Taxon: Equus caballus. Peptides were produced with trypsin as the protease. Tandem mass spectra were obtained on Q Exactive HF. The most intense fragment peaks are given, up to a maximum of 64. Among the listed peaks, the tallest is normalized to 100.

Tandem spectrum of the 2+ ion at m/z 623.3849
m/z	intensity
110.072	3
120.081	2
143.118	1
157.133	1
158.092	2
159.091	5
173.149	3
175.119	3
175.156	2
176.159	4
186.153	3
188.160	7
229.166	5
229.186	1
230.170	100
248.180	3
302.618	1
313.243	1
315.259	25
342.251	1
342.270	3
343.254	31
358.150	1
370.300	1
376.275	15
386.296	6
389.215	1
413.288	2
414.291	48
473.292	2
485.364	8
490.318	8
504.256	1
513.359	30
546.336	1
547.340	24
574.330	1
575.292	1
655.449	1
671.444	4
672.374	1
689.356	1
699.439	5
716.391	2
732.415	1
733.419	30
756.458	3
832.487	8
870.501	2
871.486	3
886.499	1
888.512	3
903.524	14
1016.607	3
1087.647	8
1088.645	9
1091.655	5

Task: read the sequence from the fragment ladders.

Precursor m/z 623.3849 at 2+ works out to 1244.755 Da neutral mass.

Start at 19.018 (water plus a proton) and follow the y series from the C-terminus:
y1 376.275: +357.257 = K(+229.16)
y2 490.318: +114.043 = N
y3 547.340: +57.022 = G
y4 733.419: +186.079 = W
y5 832.487: +99.068 = V
y6 903.524: +71.037 = A
Subtracting the last y ion from MH+: 342.24 = L/I with the terminal +229.16

b ions read from the N-terminal end; the starting point is a proton (1.007):
b1 343.254: +342.247 = L/I with the terminal +229.16
b2 414.291: +71.037 = A
b3 513.359: +99.068 = V
b4 699.439: +186.080 = W
b5 756.458: +57.019 = G
b6 870.501: +114.043 = N
Going from the last b ion to the whole peptide (MH+ minus water): 357.25 = K(+229.16)

(+229.16)-IAVWGNK(+229.16), calculated mass 1244.765 Da, is the peptide that was matched. The mass differences alone cannot distinguish L from I.

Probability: 0.99
Peak identities: {"159.09": "immonium W", "230.17": "whole tag", "315.26": "a1", "343.25": "b1", "358.15": "internal-WGN", "376.28": "y1", "386.30": "a2", "414.29": "b2", "473.29": "y2-NH3", "485.36": "a3", "490.32": "y2", "513.36": "b3", "547.34": "y3", "671.44": "a4", "699.44": "b4", "716.39": "y4-NH3", "733.42": "y4", "756.46": "b5", "832.49": "y5", "870.50": "b6", "886.50": "y6-NH3", "903.52": "y6"}